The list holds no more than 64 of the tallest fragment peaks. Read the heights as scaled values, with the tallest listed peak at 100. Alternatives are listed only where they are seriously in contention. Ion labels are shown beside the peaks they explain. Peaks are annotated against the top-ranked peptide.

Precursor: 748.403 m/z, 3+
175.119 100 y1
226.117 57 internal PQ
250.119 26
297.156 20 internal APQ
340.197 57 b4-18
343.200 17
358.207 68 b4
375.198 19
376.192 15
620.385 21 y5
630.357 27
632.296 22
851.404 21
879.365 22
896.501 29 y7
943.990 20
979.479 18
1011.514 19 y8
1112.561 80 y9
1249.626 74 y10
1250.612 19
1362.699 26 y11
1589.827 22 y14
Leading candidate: GTKAPQAAGVIHTDFEKGFIR (good)
Mods: none
Chemical formula: C101H159N29O29
Intensity explained: 72%
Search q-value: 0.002
Source protein: Ribosome-binding ATPase YchF (ychF, N0BFL8)
Location: 300-320
Measured neutral mass: 2242.187 Da

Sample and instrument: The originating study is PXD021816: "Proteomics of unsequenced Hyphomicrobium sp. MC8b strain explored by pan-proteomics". The sample comes from Hyphomicrobium sp. MC8b. Experimental condition: strain: MC8b; material: cells; medium: mineral minimal medium; time: exponential phase; genome: PRJEB40967. The sample was digested using trypsin. Note that the instrument was Q Exactive HF.